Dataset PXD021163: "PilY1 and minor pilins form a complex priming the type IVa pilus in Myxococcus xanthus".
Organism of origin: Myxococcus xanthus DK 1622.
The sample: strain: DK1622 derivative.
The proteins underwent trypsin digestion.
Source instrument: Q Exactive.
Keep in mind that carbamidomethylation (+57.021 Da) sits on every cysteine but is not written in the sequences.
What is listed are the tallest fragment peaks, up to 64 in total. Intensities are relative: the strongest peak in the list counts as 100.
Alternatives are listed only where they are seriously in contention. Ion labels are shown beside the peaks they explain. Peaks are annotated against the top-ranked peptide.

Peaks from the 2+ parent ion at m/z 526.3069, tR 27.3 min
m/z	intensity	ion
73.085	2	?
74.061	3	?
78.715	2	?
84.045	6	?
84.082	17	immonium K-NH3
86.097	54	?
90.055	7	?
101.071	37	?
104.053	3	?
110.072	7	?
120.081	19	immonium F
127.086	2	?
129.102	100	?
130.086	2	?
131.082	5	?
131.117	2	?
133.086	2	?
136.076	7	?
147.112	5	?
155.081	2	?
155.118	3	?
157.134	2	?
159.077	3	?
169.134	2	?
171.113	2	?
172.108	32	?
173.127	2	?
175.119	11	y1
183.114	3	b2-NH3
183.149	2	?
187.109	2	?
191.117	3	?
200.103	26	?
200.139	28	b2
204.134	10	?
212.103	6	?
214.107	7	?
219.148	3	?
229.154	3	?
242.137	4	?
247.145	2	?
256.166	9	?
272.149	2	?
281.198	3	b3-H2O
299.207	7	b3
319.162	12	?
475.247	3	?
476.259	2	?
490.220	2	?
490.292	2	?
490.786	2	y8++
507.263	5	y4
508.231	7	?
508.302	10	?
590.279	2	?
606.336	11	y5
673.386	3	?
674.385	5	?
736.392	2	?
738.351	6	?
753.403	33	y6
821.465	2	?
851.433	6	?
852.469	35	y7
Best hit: AKVFVNFAR - 99%
PTMs: none | Error: +1.7 ppm | Share of listed intensity explained: 29% | Residues the ladder does not order: N6-A8